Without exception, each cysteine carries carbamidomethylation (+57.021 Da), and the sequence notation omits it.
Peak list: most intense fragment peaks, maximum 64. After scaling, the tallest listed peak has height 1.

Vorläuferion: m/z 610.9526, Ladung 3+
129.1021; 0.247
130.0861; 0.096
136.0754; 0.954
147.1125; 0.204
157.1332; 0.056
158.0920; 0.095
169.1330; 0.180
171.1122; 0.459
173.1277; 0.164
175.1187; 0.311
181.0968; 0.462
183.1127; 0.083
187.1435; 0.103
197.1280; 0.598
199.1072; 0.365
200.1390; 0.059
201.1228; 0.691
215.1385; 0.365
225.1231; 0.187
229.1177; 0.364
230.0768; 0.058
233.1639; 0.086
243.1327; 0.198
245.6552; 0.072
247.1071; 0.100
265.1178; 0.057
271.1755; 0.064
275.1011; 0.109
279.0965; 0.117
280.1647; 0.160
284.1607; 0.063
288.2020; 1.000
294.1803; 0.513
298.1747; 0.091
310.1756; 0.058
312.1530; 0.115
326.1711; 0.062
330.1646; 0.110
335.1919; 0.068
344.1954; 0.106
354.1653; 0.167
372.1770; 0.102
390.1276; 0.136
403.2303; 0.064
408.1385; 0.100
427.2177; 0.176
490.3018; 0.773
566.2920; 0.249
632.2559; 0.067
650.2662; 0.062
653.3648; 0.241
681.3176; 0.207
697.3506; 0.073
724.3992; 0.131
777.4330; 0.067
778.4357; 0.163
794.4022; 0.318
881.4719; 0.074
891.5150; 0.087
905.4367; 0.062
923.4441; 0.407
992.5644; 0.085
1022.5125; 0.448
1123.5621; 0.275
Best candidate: ELEYDIDDNAYPVFK [99%]
Calculated mass: 1829.8360 Da | Mass error: +0.0 ppm | Intensity explained: 39% | Source protein: AAA+ ATPase domain-containing protein (PHATRDRAFT_42728, B7FPB9) | Location: 413-427 | Taxon: Phaeodactylum tricornutum | Measured neutral mass: 1829.836 Da | Order taken from the database: E1-L2, Y4-D5, I6-N9
Marked peaks:
129.1021: y1-H2O
130.0861: y1-NH3
136.0754: immonium Y
147.1125: y1
197.1280: y3²⁺
215.1385: a2
225.1231: b2-H2O
243.1327: b2
245.6552: y4²⁺
294.1803: y2
344.1954: int PVF
354.1653: b3-H2O
372.1770: b3
390.1276: int EYD-H2O
408.1385: int EYD
490.3018: y4
632.2559: b5-H2O
650.2662: b5
653.3648: y5
724.3992: y6

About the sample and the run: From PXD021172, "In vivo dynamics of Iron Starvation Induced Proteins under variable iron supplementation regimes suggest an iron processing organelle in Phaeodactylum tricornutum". Origin (species): Phaeodactylum tricornutum. Recorded for this sample: material: cells. enzyme=trypsin. The spectra were recorded on Q Exactive Plus.